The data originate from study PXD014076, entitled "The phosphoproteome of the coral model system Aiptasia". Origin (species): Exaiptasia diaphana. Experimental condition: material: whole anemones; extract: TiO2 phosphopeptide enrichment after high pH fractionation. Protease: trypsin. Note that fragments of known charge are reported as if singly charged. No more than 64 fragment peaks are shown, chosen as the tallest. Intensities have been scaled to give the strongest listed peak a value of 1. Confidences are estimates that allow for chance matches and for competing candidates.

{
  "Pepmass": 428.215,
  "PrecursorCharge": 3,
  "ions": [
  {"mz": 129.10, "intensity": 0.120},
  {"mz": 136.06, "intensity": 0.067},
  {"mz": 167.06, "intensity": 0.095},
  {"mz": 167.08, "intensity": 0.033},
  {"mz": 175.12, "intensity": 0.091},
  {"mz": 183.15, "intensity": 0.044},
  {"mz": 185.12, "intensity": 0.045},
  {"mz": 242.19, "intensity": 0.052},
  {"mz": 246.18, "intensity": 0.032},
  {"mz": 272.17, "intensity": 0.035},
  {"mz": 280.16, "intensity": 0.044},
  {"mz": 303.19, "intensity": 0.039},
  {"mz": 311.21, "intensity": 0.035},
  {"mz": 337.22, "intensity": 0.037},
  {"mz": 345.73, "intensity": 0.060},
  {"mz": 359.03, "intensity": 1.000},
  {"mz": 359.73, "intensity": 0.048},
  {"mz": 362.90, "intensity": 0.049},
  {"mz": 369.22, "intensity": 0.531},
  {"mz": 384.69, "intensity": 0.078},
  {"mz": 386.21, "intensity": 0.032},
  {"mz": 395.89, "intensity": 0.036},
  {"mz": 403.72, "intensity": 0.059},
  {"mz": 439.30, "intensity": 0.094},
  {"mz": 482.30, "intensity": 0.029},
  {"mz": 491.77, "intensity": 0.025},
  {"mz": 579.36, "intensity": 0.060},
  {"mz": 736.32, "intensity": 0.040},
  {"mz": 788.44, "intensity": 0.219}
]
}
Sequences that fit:
  KLS[Phospho]KS[Phospho]PLPPR - 0.99
Theoretical neutral mass: 1281.6247 Da
Explained intensity: 31%
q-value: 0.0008
Measured neutral mass: 1281.623 Da
Annotated peaks: 175.12 = y1, 185.12 = y3++, 242.19 = b2, 272.17 = y2, 311.21 = b3-H3PO4, 369.22 = y3, 439.30 = b4-H3PO4, 482.30 = y4, 579.36 = y5